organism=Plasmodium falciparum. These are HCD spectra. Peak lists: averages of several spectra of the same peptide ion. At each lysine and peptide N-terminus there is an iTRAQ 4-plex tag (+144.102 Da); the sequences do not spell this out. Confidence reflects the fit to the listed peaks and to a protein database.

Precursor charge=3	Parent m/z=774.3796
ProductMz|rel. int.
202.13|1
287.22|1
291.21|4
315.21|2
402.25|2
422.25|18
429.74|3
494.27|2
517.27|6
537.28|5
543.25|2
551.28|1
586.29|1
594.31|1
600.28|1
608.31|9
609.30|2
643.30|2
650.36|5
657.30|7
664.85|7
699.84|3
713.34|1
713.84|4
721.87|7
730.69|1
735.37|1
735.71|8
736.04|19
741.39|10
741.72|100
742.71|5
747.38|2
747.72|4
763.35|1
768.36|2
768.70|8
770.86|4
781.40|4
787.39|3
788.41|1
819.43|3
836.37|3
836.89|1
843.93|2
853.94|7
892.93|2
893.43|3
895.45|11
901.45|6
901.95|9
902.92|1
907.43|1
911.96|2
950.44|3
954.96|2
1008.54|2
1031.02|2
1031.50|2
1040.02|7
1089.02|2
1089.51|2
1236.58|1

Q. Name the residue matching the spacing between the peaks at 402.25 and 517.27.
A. The observed gap, 115.02, agrees with the residue mass of aspartate (D), 115.03.

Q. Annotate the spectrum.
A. 291.21 y1, 422.25 y2, 537.28 y3, 650.36 y4, 781.40 y5, 895.45 y6, 1008.54 y7, 819.43 y11(2+), 902.92 y12(2+), 202.13 b1, 315.21 b2, 402.25 b3, 517.27 b4, 543.25 b7(2+), 600.28 b8(2+), 657.30 b9(2+), 713.84 b10(2+), 770.86 b11(2+), 836.37 b12(2+), 892.93 b13(2+), 950.44 b14(2+), 853.94 y12-H3PO4(2+), 954.96 y14-H3PO4(2+), 586.29 b5-H3PO4, 429.74 b6-H3PO4(2+), 494.27 b7-H3PO4(2+), 551.28 b8-H3PO4(2+), 608.31 b9-H3PO4(2+), 664.85 b10-H3PO4(2+), 721.87 b11-H3PO4(2+), 787.39 b12-H3PO4(2+), 843.93 b13-H3PO4(2+), 901.45 b14-H3PO4(2+), 287.22 a2, 741.72 prec-H3PO4(3+), 768.36 prec-H2O(3+), 768.70 prec-NH3(3+), 893.43 b13(2+) iso1, 901.95 b14-H3PO4(2+) iso1

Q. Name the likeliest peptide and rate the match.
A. GISDS(+79.97)KENNINMLDMK (almost certain)

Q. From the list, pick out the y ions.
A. y1, y2, y3, y4, y5, y6, y7, y11 and y12.